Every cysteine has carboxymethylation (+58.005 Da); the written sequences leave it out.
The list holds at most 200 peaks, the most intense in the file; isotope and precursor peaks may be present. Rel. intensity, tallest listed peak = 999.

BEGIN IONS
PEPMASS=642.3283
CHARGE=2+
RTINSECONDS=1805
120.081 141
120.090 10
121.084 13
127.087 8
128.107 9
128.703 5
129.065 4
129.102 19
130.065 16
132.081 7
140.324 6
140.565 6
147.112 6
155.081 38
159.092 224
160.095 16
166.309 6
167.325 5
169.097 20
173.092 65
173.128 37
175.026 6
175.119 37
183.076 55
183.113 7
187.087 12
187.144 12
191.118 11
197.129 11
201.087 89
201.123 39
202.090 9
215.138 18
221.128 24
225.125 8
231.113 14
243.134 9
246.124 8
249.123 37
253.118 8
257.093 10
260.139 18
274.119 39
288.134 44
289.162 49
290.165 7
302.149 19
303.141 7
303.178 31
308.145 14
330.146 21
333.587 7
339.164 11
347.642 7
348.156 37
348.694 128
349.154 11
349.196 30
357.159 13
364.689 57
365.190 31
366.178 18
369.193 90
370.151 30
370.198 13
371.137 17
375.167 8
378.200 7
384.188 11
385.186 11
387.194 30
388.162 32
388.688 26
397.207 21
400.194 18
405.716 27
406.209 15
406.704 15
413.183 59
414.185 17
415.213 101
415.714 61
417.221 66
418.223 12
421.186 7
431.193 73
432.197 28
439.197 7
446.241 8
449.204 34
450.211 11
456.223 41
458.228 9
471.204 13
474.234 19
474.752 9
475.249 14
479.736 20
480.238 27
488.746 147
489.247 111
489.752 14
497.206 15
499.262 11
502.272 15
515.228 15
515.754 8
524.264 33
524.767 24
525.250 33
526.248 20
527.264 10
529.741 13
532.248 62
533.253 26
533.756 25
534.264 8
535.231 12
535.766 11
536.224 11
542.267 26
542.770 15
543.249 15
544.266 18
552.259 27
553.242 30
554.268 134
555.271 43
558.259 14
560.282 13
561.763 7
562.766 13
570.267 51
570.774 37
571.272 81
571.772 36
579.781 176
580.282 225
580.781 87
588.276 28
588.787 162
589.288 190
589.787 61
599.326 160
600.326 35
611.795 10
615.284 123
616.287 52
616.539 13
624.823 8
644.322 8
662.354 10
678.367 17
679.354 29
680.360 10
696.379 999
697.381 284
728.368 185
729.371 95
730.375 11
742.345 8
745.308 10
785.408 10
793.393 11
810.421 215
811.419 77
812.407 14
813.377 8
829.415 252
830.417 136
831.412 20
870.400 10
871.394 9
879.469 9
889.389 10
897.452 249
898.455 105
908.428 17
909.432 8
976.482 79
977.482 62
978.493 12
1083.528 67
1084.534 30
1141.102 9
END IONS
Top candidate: VTWSNPPAQGAR
Confidence: 99%
Lower-ranked matches: -
Calculated mass: 1282.6418 Da
Matched intensity: 41%
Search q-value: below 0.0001
Precursor neutral mass: 1282.642 Da
Ions assigned: 696.379 -> y7; 697.381 -> y7 iso1; 897.452 -> y9; 159.092 -> Imm-W; 810.421 -> y8; 599.326 -> y6; 348.694 -> y7 2+; 898.455 -> y9 iso1; 369.193 -> b3-H2O; 811.419 -> y8 iso1; 1083.528 -> y10; 570.267 -> b5-H2O; 288.134 -> int. TW; 456.223 -> b4-H2O; 201.123 -> b2; 274.119 -> int. WS; 173.128 -> a2; 175.119 -> y1; 600.326 -> y6 iso1; 388.162 -> int. WSN; 303.178 -> y3; 349.196 -> y7 2+ iso1; 1084.534 -> y10 iso1; 370.151 -> int. WSN-H2O; 679.354 -> y7-NH3; 588.276 -> b5; 405.716 -> y8 2+; 542.267 -> y10 2+; 169.097 -> int. PA; 474.234 -> b4; 260.139 -> int. TW-CO; 160.095 -> Imm-W iso1; 502.272 -> y5; 542.770 -> y10 2+ iso1; 560.282 -> a5; 370.198 -> b3-H2O iso1; 793.393 -> y8-NH3; 680.360 -> y7-NH3 iso1; 446.241 -> a4; 246.124 -> int. WS-CO; 375.167 -> int. TWS; 183.113 -> b2-H2O; 129.065 -> int. GA

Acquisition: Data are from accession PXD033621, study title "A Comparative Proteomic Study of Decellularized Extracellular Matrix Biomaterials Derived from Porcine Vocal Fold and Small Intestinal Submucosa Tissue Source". organism=Sus scrofa. Experimental condition: material: vocal fold; treatment: native (not decellularized). The protease here was trypsin. Spectra were acquired on Orbitrap Fusion.